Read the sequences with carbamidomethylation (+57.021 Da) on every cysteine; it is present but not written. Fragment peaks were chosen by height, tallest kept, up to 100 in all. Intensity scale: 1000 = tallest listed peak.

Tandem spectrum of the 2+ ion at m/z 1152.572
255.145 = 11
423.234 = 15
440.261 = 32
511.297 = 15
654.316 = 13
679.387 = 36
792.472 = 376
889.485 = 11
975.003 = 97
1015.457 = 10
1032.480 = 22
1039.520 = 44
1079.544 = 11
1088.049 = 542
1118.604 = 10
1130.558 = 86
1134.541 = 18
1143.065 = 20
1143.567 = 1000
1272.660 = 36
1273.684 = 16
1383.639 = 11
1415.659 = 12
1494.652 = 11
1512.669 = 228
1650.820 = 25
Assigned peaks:
440.261,y4
511.297,y5
679.387,y7
792.472,y8
1118.604,y12
1272.660,y14
1650.820,y18
975.003,y21²⁺
1039.520,y22²⁺
1088.049,y23²⁺
654.316,b6
1032.480,b10
1512.669,b16
255.145,y2-NH3
423.234,y4-NH3
889.485,y9-H2O
1079.544,y23-NH3²⁺
1015.457,b10-NH3
1494.652,b16-H2O
1143.567,precursor-H2O²⁺
Putative IDs:
1. EPEAARGYGTPGPGGDLPAAPAPR, probability 90%
Molecular formula: C100H154N30O33 | Calculated monoisotopic mass: 2303.1295 Da | Residues the ladder does not order: A4-R6, G7-T10, P11-G12, P13-D16, P18-A19, P21-R24

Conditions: Fragmentation type: HCD. Origin: chemical peptide synthesis.